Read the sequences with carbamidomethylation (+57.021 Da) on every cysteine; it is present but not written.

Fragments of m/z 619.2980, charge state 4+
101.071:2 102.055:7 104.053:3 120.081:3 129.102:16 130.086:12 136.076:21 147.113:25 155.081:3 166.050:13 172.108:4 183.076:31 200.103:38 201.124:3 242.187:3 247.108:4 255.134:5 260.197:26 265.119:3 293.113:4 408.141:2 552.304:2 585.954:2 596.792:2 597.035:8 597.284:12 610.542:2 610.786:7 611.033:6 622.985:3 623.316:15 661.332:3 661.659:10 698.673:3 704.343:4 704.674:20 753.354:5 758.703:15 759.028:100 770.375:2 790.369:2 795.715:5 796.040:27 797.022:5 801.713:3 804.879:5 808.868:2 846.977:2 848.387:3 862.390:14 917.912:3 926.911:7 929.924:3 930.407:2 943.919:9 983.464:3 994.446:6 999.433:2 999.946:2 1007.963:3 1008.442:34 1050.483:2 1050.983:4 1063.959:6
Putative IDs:
1) AQYEDIANRSRAEAESMYQ(deam)IK - likely, 80%
2) AQYEDIAN(deam)RSRAEAESMYQIK - long shot, 10%
The fragments leave the site open.
Source protein: Keratin, type II cytoskeletal 8 (KRT8, P05787) | Organism: Homo sapiens
Assignments for the first candidate: 759.03 y19 3+, 200.10 b2, 183.08 b2-NH3, 260.20 y2, 147.11 y1, 136.08 imm(Y), 704.67 y18 3+, 129.10 y1-H2O, 623.32 y16 3+, 130.09 y1-NH3, 661.66 y17 3+, 102.06 imm(E), 753.35 y6-NH3, 172.11 a2, 293.11 internal-YE, 104.05 imm(M), 983.46 y17-NH3 2+, 242.19 y2-H2O, 801.71 y20 3+, 265.12 internal-YE-CO, 101.07 imm(Q), 552.30 y4, 770.38 y6, 408.14 internal-YED

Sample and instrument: The sample was sourced from Homo sapiens. Sample conditions: material: colorectal tissue, microdissected cells (FFPE); clinical group: cancer. The proteins underwent trypsin digestion. These are HCD spectra.